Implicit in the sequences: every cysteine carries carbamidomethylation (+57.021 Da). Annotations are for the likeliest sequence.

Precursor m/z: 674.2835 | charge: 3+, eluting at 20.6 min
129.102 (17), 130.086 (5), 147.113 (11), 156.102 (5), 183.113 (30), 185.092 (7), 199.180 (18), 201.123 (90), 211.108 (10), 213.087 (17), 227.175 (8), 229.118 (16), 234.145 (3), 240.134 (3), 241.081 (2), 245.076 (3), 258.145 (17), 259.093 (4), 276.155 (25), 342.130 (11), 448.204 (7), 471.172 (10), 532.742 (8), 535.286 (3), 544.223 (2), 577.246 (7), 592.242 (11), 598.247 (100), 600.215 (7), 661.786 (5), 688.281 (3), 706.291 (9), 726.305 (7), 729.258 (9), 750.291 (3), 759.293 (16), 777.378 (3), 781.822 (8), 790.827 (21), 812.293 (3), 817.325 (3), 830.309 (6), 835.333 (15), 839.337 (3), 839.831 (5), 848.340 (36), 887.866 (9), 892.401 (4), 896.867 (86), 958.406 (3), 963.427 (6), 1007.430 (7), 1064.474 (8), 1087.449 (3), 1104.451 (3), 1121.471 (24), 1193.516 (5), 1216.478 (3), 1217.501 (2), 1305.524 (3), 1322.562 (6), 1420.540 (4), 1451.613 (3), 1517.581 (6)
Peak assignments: y1 +K at 147.113; y2 +E at 276.155; y4 +GD at 448.204; y5 +E at 577.246; y6 +E at 706.291; y7 +E at 835.333; y8 +K at 963.427; y9 +T at 1064.474; y9++ at 532.742; y10 +E at 1193.516; y11 +E at 1322.562; y11++ at 661.786; y12 +E at 1451.613; y12++ at 726.305; y13++ +E at 790.827; y14++ +D at 848.340; y15++ +P at 896.867; y15+++ at 598.247; b2 +EV at 229.118; y1-H2O at 129.102; y1-NH3 at 130.086; y2-H2O at 258.145; y6-H2O at 688.281; y7-H2O at 817.325; y11-NH3 at 1305.524; y13-H2O++ at 781.822; y14-H2O++ at 839.337; y14-NH3++ at 839.831; y15-H2O++ at 887.866; b2-H2O at 211.108; a2 at 201.123; internal PD-CO at 185.092; internal PD at 213.087; internal EE-H2O at 241.081; internal DE at 245.076; internal EE at 259.093; internal PDE at 342.130; internal PDEE at 471.172; internal PDEEE at 600.215; internal PDEEEE at 729.258
Leading candidate: EVPDEEEETKEEEGDEK
Estimated confidence: confident
Competing matches: none in contention
Elemental formula: C81H125N19O41 | Theoretical neutral mass: 2019.8280 Da | Error: +0.3 ppm | Cleavages seen: 14 of 16 | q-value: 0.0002 | Protein: DNA, SC102 (AO090102000620, Q2U9Y1)
Apparently also in the isolation window: LLNDDNQTEASK (2+), giving b2 at 227.175; y2 at 234.145; y7 at 777.378; y8 at 892.401; y9 at 1007.430; y10 at 1121.471

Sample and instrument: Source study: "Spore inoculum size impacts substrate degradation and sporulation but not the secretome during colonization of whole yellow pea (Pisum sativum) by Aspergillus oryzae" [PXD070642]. The study covers Lathyrus oleraceus and Aspergillus oryzae RIB40. Sample details: material: aqueous extract of colonized pea; time: 7 days; medium: whole yellow pea (solid-state fermentation). Proteolysis was carried out with trypsin. Acquisition was done on Orbitrap Exploris 480.